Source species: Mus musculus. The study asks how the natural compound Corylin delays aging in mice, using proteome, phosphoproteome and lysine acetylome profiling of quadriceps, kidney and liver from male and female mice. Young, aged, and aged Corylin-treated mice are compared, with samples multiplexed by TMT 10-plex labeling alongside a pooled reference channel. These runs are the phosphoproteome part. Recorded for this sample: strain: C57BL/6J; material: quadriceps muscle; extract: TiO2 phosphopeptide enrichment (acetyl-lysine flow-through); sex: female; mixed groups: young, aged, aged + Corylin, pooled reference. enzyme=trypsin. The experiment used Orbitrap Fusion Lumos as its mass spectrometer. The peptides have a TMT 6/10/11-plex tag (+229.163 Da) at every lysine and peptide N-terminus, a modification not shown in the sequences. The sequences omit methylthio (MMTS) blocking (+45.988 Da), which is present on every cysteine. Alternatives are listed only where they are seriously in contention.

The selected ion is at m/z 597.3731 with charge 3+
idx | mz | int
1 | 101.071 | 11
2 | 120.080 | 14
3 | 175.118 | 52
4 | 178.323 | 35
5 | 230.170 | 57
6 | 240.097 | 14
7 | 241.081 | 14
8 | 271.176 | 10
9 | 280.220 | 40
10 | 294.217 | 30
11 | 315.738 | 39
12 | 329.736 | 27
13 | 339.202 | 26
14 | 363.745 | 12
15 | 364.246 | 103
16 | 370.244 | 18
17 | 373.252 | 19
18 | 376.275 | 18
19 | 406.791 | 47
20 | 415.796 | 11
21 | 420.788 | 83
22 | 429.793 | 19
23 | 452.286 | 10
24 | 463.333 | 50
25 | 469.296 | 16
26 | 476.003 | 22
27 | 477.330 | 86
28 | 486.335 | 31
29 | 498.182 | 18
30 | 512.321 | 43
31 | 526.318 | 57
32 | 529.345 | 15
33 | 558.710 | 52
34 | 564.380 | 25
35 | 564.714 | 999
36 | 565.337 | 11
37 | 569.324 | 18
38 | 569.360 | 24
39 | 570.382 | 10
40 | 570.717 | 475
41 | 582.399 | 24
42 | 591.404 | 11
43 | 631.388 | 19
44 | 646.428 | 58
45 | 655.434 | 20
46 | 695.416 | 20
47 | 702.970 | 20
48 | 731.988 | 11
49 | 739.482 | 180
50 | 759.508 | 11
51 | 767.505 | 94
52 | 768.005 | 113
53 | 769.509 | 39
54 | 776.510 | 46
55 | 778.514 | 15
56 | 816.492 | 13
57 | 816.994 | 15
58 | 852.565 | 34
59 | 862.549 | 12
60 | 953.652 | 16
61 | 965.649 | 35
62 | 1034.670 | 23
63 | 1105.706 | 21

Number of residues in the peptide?
It contains 11 residues.

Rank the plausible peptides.
KAS(ph)LLPLQLLR
Confidence in the match: 99%
Other possibilities: none in contention

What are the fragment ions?
101.071 is Q immonium, 175.118 is y1, 230.170 is tag ion, 271.176 is y2-NH3, 294.217 is b1 2+, 329.736 is b2 2+, 339.202 is internal-PLQ, 364.246 is b3-H3PO4 2+, 370.244 is y6 2+, 420.788 is b4-H3PO4 2+, 452.286 is internal-LPLQ, 477.330 is b5-H3PO4 2+, 512.321 is y4-NH3, 526.318 is b5 2+, 529.345 is y4, 564.714 is prec-H3PO4 3+, 582.399 is b7-H3PO4 2+, 631.388 is b7 2+, 646.428 is b8-H3PO4 2+, 695.416 is b8 2+, 702.970 is b9-H3PO4 2+, 739.482 is y6, 759.508 is b10-H3PO4 2+, 852.565 is y7, 953.652 is b5-H3PO4, 965.649 is y8, 1034.670 is y9-H3PO4, 1105.706 is y10-H3PO4

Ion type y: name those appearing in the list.
y1, y4, y6, y7 and y8.

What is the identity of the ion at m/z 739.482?
Ion y6 is the peak at m/z 739.482: the last 6 residues (PLQLLR), charge 1+.

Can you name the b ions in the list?
b1, b2, b5, b7 and b8.